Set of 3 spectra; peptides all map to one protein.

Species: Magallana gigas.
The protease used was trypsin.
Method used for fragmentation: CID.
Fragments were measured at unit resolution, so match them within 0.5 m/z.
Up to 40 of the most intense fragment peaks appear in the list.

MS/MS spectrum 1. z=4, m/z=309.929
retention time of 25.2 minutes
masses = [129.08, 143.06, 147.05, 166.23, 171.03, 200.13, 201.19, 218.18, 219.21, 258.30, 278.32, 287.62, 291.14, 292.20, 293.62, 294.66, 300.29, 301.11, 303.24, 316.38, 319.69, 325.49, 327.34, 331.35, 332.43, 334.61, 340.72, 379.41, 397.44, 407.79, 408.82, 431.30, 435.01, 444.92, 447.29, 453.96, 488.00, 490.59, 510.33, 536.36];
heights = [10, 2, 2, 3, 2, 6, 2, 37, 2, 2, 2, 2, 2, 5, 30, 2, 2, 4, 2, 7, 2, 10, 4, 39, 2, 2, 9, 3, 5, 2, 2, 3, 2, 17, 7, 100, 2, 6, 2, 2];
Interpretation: TRYDKELLAK (0.99)
Fragment ions: 129.08 (y1-H2O) | 200.13 (y2-H2O) | 218.18 (y2) | 331.35 (y3) | 340.72 (b8+++) | 397.44 (b6++) | 408.82 (y7++) | 444.92 (b7-H2O++) | 453.96 (b7++)

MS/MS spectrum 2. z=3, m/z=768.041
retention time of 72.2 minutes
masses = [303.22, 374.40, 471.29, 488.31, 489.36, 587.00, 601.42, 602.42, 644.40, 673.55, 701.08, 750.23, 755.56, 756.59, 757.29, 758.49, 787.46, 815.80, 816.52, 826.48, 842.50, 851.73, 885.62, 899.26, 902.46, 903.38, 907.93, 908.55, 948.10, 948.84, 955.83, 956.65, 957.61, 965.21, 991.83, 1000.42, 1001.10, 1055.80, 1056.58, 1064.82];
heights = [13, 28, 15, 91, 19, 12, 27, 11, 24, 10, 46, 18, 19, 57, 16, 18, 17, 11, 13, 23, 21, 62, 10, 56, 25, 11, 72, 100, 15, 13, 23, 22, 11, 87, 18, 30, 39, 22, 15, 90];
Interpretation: RLEGDIAAMQSDLDDALNAQR (0.99)
Fragment ions: 303.22 (y2) | 374.40 (y3) | 471.29 (y4-NH3) | 488.31 (y4) | 489.36 (y4 M+1) | 587.00 (b11++) | 601.42 (y5) | 602.42 (y5 M+1) | 644.40 (b12++) | 673.55 (y12++) | 701.08 (b13++) | 755.56 (b7) | 758.49 (b14++) | 787.46 (y7) | 815.80 (b15++) | 826.48 (b8) | 842.50 (b16-H2O++) | 851.73 (b16++) | 902.46 (y8) | 903.38 (y8 M+1) | 907.93 (b17++) | 965.21 (b18++) | 1000.42 (b19++) | 1064.82 (b20++)

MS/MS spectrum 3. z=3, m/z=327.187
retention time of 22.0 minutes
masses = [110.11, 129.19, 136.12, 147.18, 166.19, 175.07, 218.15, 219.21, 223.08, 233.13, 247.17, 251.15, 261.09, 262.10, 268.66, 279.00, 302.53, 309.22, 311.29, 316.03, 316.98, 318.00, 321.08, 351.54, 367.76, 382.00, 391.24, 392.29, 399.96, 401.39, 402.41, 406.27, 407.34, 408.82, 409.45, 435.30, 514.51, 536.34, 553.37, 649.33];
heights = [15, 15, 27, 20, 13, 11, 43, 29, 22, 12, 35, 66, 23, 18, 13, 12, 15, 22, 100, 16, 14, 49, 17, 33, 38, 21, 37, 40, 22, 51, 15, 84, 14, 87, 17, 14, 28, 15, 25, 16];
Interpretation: YDKELLAK (0.99)
Fragment ions: 129.19 (y1-H2O) | 136.12 (immonium Y) | 147.18 (y1) | 166.19 (y3++) | 218.15 (y2) | 223.08 (y4++) | 251.15 (a2) | 261.09 (b2-H2O) | 268.66 (b4++) | 279.00 (b2) | 351.54 (y6++) | 382.00 (b6++) | 408.82 (y7++) | 536.34 (b4) | 649.33 (b5)

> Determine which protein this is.
Paramyosin (CGI_10001653, K1QTC1).

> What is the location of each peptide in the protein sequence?
TRYDKELLAK (352-361), YDKELLAK (354-361), RLEGDIAAMQSDLDDALNAQR (709-729).

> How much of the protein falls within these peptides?
31 of 851 residues (4%).